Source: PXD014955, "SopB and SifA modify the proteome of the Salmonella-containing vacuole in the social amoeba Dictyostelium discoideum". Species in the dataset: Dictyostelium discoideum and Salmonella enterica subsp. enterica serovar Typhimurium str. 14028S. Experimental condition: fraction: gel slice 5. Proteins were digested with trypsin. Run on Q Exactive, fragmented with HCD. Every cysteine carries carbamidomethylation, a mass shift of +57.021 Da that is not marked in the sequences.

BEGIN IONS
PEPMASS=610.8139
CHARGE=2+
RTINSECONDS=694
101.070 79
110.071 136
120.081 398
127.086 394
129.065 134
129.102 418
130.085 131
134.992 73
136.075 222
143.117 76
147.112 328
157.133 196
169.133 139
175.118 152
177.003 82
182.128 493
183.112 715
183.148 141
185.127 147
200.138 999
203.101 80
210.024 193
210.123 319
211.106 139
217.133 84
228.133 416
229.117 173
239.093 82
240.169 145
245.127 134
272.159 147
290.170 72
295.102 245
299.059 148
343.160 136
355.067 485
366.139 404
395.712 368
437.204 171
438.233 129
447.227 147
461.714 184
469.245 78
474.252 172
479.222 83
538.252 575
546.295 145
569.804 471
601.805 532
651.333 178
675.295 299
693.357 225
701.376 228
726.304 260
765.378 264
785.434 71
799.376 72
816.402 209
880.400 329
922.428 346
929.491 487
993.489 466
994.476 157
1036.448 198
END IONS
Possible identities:
- QVLDNLTM[Oxidation]E[Methyl]K - fairly confident, 90%
Modifications: oxidation on M8 and methylation on E9
Chemical formula: C51H89N13O19S
Matched intensity: 44%
Protein match: Keratin, type I cytoskeletal 9 (KRT9, P35527)
Organism: Homo sapiens
Neutral mass: 1219.613 Da
Order not shown by the fragments: Q1-V2
Marked peaks:
a2 200.138
y4 538.252
p-H2O++ 601.805
y8-CH4SO 929.491
y8 993.489
y1-H2O 129.102
b2 228.133
y7 880.400
y1 147.112
b2-H2O 210.123
y6 765.378
y6-CH4SO 701.376
y7-CH4SO 816.402
y5 651.333
y4-CH4SO 474.252
y3 437.204
y2-H2O 272.159
b2-NH3 211.106
internal LDN 343.160
y1-NH3 130.085
b4-H2O 438.233
a1 101.070
y2 290.170